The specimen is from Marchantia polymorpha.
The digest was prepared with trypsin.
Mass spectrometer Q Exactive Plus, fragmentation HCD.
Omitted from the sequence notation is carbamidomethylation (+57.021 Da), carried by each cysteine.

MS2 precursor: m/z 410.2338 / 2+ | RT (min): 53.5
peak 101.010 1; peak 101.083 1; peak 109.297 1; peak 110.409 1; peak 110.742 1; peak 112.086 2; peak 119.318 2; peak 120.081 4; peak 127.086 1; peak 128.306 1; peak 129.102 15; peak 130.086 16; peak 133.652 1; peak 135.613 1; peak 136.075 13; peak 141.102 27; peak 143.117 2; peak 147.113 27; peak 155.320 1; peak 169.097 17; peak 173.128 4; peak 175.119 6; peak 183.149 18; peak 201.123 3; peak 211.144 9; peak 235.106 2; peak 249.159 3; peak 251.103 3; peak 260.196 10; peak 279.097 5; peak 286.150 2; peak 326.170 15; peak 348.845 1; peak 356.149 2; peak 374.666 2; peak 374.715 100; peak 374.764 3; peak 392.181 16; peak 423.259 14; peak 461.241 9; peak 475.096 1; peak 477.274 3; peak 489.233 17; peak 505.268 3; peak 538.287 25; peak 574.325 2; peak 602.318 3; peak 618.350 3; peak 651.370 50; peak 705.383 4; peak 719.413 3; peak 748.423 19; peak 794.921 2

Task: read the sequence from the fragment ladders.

Precursor neutral mass is 818.453 Da (m/z 410.2338, charge state 2+).

Take water plus a proton (19.018) as the start and read the y series from the C-terminus:
y1 147.113: +128.095 = K
y2 260.196: +113.083 = L/I
y3 423.259: +163.063 = Y
y4 538.287: +115.028 = D
y5 651.370: +113.083 = L/I
y6 748.423: +97.053 = P
From the last y ion up to MH+: 71.04 = A

For the matched peptide, APLDYIK, the calculated mass is 818.454 Da. Note that the steps do not separate L from I.

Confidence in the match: 99%
Peak labels: 147.113: y1, 260.196: y2, 423.259: y3, 538.287: y4, 651.370: y5, 748.423: y6, 374.715: y6++, 169.097: b2, 129.102: y1-H2O, 130.086: y1-NH3, 141.102: a2, 183.149: internal PL-CO, 211.144: internal PL, 251.103: internal DY-CO, 279.097: internal DY, 326.170: internal PLD, 392.181: internal LDY, 489.233: internal PLDY, 505.268: internal LDYI, 602.318: internal PLDYI, 136.075: imm(Y)